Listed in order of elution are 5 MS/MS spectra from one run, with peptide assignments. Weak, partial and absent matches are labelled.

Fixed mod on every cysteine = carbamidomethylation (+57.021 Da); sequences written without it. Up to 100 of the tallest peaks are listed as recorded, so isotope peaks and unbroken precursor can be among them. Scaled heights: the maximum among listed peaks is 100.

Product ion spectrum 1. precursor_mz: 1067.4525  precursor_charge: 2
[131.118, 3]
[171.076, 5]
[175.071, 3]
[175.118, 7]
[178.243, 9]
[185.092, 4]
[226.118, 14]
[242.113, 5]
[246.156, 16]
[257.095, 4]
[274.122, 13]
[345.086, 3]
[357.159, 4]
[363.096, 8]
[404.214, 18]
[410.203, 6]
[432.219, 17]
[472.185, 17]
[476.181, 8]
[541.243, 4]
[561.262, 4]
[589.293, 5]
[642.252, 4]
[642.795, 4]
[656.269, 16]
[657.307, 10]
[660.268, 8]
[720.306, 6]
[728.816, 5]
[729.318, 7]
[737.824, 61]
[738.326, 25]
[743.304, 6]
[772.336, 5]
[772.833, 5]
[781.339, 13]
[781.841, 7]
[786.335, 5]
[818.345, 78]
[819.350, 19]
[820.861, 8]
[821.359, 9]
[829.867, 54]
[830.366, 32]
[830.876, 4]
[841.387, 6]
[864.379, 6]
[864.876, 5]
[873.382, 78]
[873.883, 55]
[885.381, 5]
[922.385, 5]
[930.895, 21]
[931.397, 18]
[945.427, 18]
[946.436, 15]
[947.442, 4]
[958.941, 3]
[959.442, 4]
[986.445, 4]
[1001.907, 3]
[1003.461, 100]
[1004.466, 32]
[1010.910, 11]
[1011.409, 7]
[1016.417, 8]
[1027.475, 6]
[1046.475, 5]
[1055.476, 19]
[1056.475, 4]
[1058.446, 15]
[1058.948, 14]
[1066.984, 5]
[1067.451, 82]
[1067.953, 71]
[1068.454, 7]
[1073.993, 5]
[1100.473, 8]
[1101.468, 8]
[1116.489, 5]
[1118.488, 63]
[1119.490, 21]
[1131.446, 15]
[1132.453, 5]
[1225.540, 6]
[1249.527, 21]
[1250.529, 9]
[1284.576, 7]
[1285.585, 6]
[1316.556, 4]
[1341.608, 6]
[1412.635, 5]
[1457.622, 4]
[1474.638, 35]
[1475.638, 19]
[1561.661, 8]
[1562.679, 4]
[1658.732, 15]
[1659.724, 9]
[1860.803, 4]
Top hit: LCN[Deamidated]SPSPQMN[Deamidated]GKPCEGEAR
ID confidence: 99%
Other candidates: none
Modifications: deamidation on N3 and deamidation on N10; Molecular formula: C84H136N26O33S3; Share of listed intensity explained: 85%; Backbone bonds with an ion: 14 of 18; Order not fixed by the main ion series: P7-Q8, G11-K12, P13-C14, G16-E17
Annotated peaks: 175.118 is y1 | 246.156 is y2 | 432.219 is y4 | 561.262 is y5 | 818.345 is y7 | 1003.461 is y9 | 1118.488 is y10 | 1249.527 is y11 | 1474.638 is y13 | 737.824 is y13^2 | 1561.661 is y14 | 781.339 is y14^2 | 1658.732 is y15 | 829.867 is y15^2 | 873.382 is y16^2 | 930.895 is y17^2 | 1010.910 is y18^2 | 274.122 is b2 | 476.181 is b4 | 660.268 is b6 | 885.381 is b8 | 1016.417 is b9 | 1131.446 is b10 | 1316.556 is b12 | 1100.473 is y10-18 | 1457.622 is y13-17 | 728.816 is y13-18^2 | 772.336 is y14-18^2 | 820.861 is y15-18^2 | 821.359 is y15-17^2 | 864.379 is y16-18^2 | 922.385 is y17-17^2 | 1001.907 is y18-18^2 | 642.252 is b6-18 | 1058.446 is precursor-18^2 | 1067.451 is precursor^2 | 185.092 is internal SP | 226.118 is internal PQ | 345.086 is internal CN[Deamidated]S-18 | 357.159 is internal PQM | 363.096 is internal CN[Deamidated]S | 410.203 is internal PSPQ | 472.185 is internal PQMN[Deamidated] | 541.243 is internal PSPQM | 656.269 is internal PSPQMN[Deamidated] | 729.318 is y13-18^2 isotope | 738.326 is y13^2 isotope | 772.833 is y14-18^2 isotope | 781.841 is y14^2 isotope | 819.350 is y7 isotope | 830.366 is y15^2 isotope | 864.876 is y16-18^2 isotope | 873.883 is y16^2 isotope | 931.397 is y17^2 isotope | 1004.466 is y9 isotope | 1011.409 is y18^2 isotope | 1058.948 is precursor-18^2 isotope | 1067.953 is precursor^2 isotope | 1068.454 is precursor^2 2nd isotope | 1101.468 is y10-18 isotope | 1119.490 is y10 isotope | 1132.453 is b10 isotope | 1250.529 is y11 isotope | 1475.638 is y13 isotope | 1659.724 is y15 isotope

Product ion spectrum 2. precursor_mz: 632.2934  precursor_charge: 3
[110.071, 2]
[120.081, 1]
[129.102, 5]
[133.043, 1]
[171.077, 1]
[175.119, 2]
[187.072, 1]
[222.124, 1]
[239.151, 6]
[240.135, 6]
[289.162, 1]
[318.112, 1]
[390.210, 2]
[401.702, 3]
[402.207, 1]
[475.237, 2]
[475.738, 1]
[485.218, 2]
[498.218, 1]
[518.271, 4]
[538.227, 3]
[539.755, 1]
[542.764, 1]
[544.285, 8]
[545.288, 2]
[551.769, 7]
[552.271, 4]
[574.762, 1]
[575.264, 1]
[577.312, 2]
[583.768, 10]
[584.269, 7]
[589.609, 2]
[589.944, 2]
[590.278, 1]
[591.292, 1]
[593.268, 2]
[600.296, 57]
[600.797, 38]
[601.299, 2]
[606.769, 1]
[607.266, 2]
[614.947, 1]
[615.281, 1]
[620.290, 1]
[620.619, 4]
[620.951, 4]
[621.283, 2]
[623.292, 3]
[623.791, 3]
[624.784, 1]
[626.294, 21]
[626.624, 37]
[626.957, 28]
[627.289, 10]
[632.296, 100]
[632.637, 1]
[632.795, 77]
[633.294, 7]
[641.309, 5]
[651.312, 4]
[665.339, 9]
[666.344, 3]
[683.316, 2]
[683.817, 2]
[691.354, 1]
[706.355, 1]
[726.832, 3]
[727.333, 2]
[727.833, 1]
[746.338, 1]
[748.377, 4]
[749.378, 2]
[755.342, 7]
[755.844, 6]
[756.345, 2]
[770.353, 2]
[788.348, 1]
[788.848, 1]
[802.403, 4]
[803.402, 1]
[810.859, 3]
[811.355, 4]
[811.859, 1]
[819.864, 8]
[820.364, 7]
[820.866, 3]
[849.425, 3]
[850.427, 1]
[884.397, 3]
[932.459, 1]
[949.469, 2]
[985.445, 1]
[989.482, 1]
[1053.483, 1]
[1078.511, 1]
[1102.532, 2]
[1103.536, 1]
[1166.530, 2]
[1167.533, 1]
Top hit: QKQ[Deamidated]GSTGEEFHFQTGGR
ID confidence: 99%
Other candidates: none
Modifications: deamidation on Q3; Molecular formula: C80H119N25O29; Share of listed intensity explained: 51%; Backbone bonds with an ion: 13 of 16; Order not fixed by the main ion series: T6-E8
Annotated peaks: 175.119 is y1 | 289.162 is y3 | 390.210 is y4 | 518.271 is y5 | 665.339 is y6 | 802.403 is y7 | 401.702 is y7^2 | 949.469 is y8 | 475.237 is y8^2 | 1078.511 is y9 | 539.755 is y9^2 | 683.316 is y12^2 | 726.832 is y13^2 | 755.342 is y14^2 | 819.864 is y15^2 | 589.609 is y16^3 | 623.791 is y11-18^2 | 746.338 is y14-18^2 | 810.859 is y15-18^2 | 811.355 is y15-17^2 | 239.151 is b2-18 | 240.135 is b2-17 | 120.081 is b2-18^2 | 606.769 is b11-18^2 | 607.266 is b11-17^2 | 626.294 is precursor-18^3 | 626.624 is precursor-17^3 | 632.296 is precursor^3 | 187.072 is internal Q[Deamidated]G | 110.071 is imm(H) | 402.207 is y7^2 isotope | 475.738 is y8^2 isotope | 589.944 is y16^3 isotope | 590.278 is y16^3 2nd isotope | 626.957 is precursor-17^3 isotope | 627.289 is precursor-17^3 2nd isotope | 666.344 is y6 isotope | 683.817 is y12^2 isotope | 727.333 is y13^2 isotope | 727.833 is y13^2 2nd isotope | 755.844 is y14^2 isotope | 756.345 is y14^2 2nd isotope | 803.402 is y7 isotope | 811.859 is y15-17^2 isotope | 820.364 is y15^2 isotope | 820.866 is y15^2 2nd isotope

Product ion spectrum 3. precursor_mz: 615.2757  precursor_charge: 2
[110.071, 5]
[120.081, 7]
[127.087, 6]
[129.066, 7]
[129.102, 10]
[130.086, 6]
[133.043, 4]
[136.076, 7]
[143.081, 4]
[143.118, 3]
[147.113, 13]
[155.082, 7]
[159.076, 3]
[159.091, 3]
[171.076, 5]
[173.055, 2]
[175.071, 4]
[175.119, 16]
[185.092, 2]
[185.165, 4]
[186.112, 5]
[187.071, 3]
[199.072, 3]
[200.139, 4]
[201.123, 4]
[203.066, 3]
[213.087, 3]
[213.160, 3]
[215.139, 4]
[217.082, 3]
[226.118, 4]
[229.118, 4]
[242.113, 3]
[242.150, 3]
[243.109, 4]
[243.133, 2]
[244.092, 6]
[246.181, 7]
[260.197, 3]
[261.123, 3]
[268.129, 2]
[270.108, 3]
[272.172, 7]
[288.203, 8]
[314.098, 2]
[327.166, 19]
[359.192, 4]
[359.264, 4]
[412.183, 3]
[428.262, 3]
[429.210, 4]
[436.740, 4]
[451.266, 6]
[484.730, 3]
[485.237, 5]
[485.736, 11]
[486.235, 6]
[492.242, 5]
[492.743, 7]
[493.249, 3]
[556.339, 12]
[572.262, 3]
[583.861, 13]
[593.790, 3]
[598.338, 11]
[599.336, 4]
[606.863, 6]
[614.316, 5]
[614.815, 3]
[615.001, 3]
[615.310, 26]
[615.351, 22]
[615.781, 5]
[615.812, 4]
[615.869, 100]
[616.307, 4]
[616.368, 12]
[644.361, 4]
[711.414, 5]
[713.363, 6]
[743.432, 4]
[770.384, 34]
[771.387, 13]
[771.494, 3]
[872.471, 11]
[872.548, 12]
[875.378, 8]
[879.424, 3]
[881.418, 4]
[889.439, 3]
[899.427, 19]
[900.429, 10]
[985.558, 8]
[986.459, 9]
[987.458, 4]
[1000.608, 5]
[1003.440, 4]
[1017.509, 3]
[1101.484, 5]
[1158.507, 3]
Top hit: AGN[Deamidated]SQ[Deamidated]GDFYIR
ID confidence: 99%
Other candidates: none
Modifications: deamidation on N3 and deamidation on Q5; Molecular formula: C53H76N14O20; Share of listed intensity explained: 26%; Backbone bonds with an ion: 10 of 10; Order not fixed by the main ion series: none
Annotated peaks: 175.119 is y1 | 288.203 is y2 | 451.266 is y3 | 598.338 is y4 | 713.363 is y5 | 770.384 is y6 | 899.427 is y7 | 986.459 is y8 | 1101.484 is y9 | 1158.507 is y10 | 129.066 is b2 | 244.092 is b3 | 881.418 is y7-18 | 484.730 is y8-18^2 | 314.098 is b4-17 | 120.081 is imm(F) | 136.076 is imm(Y) | 599.336 is y4 isotope | 771.387 is y6 isotope | 900.429 is y7 isotope | 987.458 is y8 isotope

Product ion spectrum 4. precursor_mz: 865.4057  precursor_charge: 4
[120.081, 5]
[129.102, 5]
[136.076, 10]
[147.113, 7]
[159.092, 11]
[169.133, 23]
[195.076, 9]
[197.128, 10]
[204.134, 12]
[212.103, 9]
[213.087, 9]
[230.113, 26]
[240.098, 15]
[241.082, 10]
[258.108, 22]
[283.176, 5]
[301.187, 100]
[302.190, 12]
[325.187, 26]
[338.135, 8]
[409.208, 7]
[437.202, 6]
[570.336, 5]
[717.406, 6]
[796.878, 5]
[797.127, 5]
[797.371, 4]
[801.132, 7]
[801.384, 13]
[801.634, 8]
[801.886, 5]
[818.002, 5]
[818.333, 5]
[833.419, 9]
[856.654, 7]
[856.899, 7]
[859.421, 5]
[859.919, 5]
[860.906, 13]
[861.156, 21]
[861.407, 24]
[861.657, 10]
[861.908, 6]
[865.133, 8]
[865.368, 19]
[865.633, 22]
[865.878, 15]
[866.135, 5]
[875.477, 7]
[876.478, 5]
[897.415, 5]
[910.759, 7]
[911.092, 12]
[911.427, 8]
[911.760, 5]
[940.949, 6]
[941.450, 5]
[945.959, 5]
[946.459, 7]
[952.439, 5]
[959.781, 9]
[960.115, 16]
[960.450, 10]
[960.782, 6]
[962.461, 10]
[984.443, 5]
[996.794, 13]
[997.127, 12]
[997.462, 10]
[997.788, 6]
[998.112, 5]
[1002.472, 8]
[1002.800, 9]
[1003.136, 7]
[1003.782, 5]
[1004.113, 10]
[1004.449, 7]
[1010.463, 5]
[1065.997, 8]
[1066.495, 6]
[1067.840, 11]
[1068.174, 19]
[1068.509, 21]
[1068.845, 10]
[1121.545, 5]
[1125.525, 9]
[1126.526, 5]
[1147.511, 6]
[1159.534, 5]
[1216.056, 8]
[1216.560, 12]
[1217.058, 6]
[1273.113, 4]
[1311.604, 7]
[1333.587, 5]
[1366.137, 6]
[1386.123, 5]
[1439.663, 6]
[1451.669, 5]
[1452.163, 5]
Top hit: QEPVQFGEIGGHTQINYVQWYECGTTIPGK with a sodium ion in place of a proton (+21.982 Da); the site is not settled
ID confidence: 90%
Other candidates: none
Annotated peaks: 147.113 is y1 | 204.134 is y2 | 301.187 is y3 | 833.419 is y8 | 984.443 is y9 | 1147.511 is y10 | 1333.587 is y11 | 1216.056 is y21^2 | 910.759 is y24^3 | 959.781 is y25^3 | 1002.472 is y26^3 | 1067.840 is y28^3 | 801.132 is y28^4 | 258.108 is b2 | 129.102 is y1-18 | 283.176 is y3-18 | 240.098 is b2-18 | 241.082 is b2-17 | 338.135 is b3-17 | 437.202 is b4-17 | 897.415 is b8-18 | 1125.525 is b11-17 | 859.421 is b16-18^2 | 940.949 is b17-18^2 | 230.113 is a2 | 860.906 is precursor-18^4 | 861.156 is precursor-17^4 | 169.133 is internal PV-28 | 197.128 is internal PV | 325.187 is internal PVQ | 120.081 is imm(F) | 136.076 is imm(Y) | 159.092 is imm(W) | 302.190 is y3 isotope | 801.384 is y28^4 isotope | 801.634 is y28^4 2nd isotope | 801.886 is y28^4 3rd isotope | 859.919 is b16-18^2 isotope | 861.407 is precursor-17^4 isotope | 861.657 is precursor-17^4 2nd isotope | 861.908 is precursor-17^4 3rd isotope | 911.092 is y24^3 isotope | 911.427 is y24^3 2nd isotope | 911.760 is y24^3 3rd isotope | 941.450 is b17-18^2 isotope | 960.115 is y25^3 isotope | 960.450 is y25^3 2nd isotope | 960.782 is y25^3 3rd isotope | 1002.800 is y26^3 isotope | 1003.136 is y26^3 2nd isotope | 1068.174 is y28^3 isotope | 1068.509 is y28^3 2nd isotope | 1068.845 is y28^3 3rd isotope | 1126.526 is b11-17 isotope | 1216.560 is y21^2 isotope | 1217.058 is y21^2 2nd isotope

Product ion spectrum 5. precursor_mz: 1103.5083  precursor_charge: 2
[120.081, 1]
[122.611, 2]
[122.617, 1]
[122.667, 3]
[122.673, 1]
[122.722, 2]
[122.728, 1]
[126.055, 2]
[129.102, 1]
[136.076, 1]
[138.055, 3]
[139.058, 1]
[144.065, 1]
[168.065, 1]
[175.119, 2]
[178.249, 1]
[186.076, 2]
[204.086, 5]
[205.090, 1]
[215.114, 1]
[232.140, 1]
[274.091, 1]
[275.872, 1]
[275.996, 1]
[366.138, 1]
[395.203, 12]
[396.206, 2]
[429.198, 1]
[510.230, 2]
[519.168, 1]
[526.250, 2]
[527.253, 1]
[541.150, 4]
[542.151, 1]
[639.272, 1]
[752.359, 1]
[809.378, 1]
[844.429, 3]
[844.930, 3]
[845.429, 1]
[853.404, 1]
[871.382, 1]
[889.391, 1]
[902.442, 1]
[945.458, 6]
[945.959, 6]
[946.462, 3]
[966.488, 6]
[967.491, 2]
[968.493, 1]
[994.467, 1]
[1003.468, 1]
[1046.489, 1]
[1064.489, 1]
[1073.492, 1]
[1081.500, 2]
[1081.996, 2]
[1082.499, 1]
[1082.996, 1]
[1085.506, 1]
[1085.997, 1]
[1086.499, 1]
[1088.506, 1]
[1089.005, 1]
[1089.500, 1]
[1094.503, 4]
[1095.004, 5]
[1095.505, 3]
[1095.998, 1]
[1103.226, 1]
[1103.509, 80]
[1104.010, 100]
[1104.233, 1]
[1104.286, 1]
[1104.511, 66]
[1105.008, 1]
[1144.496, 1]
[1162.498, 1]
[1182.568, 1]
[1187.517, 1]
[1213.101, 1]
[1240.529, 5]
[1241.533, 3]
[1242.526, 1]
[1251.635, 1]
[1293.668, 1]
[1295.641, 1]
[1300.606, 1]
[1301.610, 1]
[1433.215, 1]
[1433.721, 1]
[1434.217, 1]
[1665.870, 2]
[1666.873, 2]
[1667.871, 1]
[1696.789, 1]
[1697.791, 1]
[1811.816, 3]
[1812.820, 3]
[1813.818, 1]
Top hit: unknown

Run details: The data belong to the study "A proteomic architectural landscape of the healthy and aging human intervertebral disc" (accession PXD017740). The biological material was derived from Homo sapiens. Spatial proteomics of human lumbar intervertebral discs from a young and an aged cadaver, sampling 11 locations (outer and inner annulus fibrosus, nucleus pulposus and transition zone) across three disc levels to build a reference proteome and describe age-related changes. Recorded for this sample: material: intervertebral disc; extract: 4M guanidine hydrochloride extract, tryptic peptides; fraction: high pH reversed-phase fraction 2. Digestion enzyme: trypsin. The mass spectrometer used was Orbitrap Fusion Lumos, with HCD as the fragmentation method.